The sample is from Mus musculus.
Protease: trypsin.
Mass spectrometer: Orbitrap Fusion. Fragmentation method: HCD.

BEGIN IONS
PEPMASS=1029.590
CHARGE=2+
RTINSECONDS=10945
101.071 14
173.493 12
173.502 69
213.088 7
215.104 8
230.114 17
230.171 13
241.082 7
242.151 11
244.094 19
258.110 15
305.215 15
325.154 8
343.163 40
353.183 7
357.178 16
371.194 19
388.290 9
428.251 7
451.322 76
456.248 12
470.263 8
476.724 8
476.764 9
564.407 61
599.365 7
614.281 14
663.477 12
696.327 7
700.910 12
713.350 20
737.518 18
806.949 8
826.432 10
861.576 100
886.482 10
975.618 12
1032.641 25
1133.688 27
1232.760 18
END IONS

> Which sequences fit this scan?
  VDQIQEIVTGNPTVIK[+304.2071] [0.99]

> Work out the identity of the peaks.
[(101.071, "Q immonium"), (215.104, "b2"), (230.114, "internal QE-CO"), (242.151, "internal QI"), (244.094, "internal DQ"), (258.110, "internal QE"), (305.215, "intact tag"), (325.154, "b3-H2O"), (343.163, "b3"), (353.183, "internal IQE-H2O"), (357.178, "internal DQI"), (371.194, "internal IQE"), (428.251, "a4"), (451.322, "y1"), (456.248, "b4"), (470.263, "internal QEIV"), (564.407, "y2"), (663.477, "y3"), (696.327, "b6-NH3"), (713.350, "b6"), (826.432, "b7"), (861.576, "y5"), (975.618, "y6"), (1032.641, "y7"), (1133.688, "y8"), (1232.760, "y9")]

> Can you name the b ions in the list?
b2, b3, b4, b6 and b7.

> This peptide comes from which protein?
Ras GTPase-activating-like protein IQGAP1 (Iqgap1, Q9JKF1), residues 1038 to 1053.